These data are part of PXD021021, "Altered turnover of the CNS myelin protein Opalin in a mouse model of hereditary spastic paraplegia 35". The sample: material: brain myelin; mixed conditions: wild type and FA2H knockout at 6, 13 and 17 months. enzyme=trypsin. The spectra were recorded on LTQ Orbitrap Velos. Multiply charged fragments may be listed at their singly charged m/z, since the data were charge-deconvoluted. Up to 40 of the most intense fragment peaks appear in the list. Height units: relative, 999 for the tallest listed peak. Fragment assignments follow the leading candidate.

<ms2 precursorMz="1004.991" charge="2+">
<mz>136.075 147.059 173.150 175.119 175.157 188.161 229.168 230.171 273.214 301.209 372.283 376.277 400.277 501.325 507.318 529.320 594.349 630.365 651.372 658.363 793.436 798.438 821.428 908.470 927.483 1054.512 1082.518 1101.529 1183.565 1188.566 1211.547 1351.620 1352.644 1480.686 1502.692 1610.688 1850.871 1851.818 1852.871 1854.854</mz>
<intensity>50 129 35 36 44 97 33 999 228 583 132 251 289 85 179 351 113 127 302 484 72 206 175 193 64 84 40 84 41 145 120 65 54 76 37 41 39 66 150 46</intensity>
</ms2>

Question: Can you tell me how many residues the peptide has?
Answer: Length: 13 residues.

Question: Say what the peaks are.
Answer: 136.075 [imm(Y)], 230.171 [whole tag], 273.214 [a1], 301.209 [b1], 372.283 [a2], 376.277 [y1], 400.277 [b2], 501.325 [a3], 507.318 [y2], 529.320 [b3], 594.349 [y3], 630.365 [a4], 651.372 [y4], 658.363 [b4], 793.436 [a5], 798.438 [y5], 821.428 [b5], 908.470 [b6], 927.483 [y6], 1054.512 [a7], 1082.518 [b7], 1101.529 [y7], 1188.566 [y8], 1211.547 [b8], 1351.620 [y9], 1480.686 [y10]

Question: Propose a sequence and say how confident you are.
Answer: [+229.1629]-AVEEYSC[+71.0371]EFGSMK[+229.1629] (prob. 99%)

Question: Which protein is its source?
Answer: Solute carrier family 25 member 3 (Slc25a3, Q8VEM8), residues 46 to 58.

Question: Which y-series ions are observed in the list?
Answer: y1, y2, y3, y4, y5, y6, y7, y8, y9 and y10.